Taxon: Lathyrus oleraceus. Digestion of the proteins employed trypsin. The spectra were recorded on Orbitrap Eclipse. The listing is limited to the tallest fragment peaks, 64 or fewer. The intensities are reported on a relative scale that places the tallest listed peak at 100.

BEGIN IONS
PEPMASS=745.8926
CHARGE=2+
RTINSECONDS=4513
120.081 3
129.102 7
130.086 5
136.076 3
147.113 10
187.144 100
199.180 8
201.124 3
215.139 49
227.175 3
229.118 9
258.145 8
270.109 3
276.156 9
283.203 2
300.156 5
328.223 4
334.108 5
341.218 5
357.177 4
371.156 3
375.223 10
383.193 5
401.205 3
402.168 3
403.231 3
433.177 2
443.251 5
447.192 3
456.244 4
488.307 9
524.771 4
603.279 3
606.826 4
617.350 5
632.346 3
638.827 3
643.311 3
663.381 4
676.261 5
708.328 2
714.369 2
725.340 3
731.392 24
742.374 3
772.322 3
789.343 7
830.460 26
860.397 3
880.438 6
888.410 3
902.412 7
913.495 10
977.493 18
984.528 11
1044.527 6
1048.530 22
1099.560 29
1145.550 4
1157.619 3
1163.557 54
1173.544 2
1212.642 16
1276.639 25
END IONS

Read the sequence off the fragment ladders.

With a charge of 2+, the precursor at m/z 745.8926 amounts to 1489.771 Da as a neutral molecule.

Series: y; read from: C-terminus; start: water plus a proton (19.018):
y1 147.113: +128.095 = K
y2 276.156: +129.043 = E
y3 375.223: +99.067 = V
y4 488.307: +113.084 = L/I
y5 617.350: +129.043 = E
y6 731.392: +114.042 = N
y7 830.460: +99.068 = V
y8 977.493: +147.033 = M(+15.99)
y9 1048.530: +71.037 = A
y10 1163.557: +115.027 = D
y11 1276.639: +113.082 = L/I
From: last y ion; to: whole peptide (MH+); difference: 214.14 = perhaps L/I + T (order unknown)

b series from the N-terminal end, starting value H+ (1.007):
b2 215.139: +214.132 = perhaps L/I + T (order unknown)
b3 328.223: +113.084 = L/I
b4 443.251: +115.028 = D

Together the steps give <gap 214.132>LDAM[+15.9949]VNELVEK, with each open stretch written as its mass. Mass does not tell L from I, so L stands for either.

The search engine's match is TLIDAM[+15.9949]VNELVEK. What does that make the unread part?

214.132 = TL (calculated 214.132)
Total: 1489.770 Da calculated, 1489.771 Da from the precursor.

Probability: 0.99
Ions assigned: 129.102 (y1-H2O), 130.086 (y1-NH3), 147.113 (y1), 187.144 (a2), 199.180 (LI-CO internal), 201.124 (ID-CO internal), 215.139 (b2), 227.175 (LI internal), 229.118 (ID internal), 258.145 (y2-H2O), 276.156 (y2), 300.156 (IDA internal), 328.223 (b3), 334.108 (DAM[+15.9949] internal), 357.177 (NEL internal), 375.223 (y3), 433.177 (DAM[+15.9949]V internal), 443.251 (b4), 447.192 (IDAM[+15.9949] internal), 456.244 (VNEL internal), 488.307 (y4), 524.771 (y9++), 606.826 (y11-CH4SO++), 617.350 (y5), 638.827 (y11++), 643.311 (b6-H2O), 714.369 (y6-NH3), 731.392 (y6), 742.374 (b7-H2O), 830.460 (y7), 913.495 (y8-CH4SO), 977.493 (y8), 984.528 (y9-CH4SO), 1048.530 (y9), 1099.560 (y10-CH4SO), 1145.550 (y10-H2O), 1163.557 (y10), 1212.642 (y11-CH4SO), 1276.639 (y11)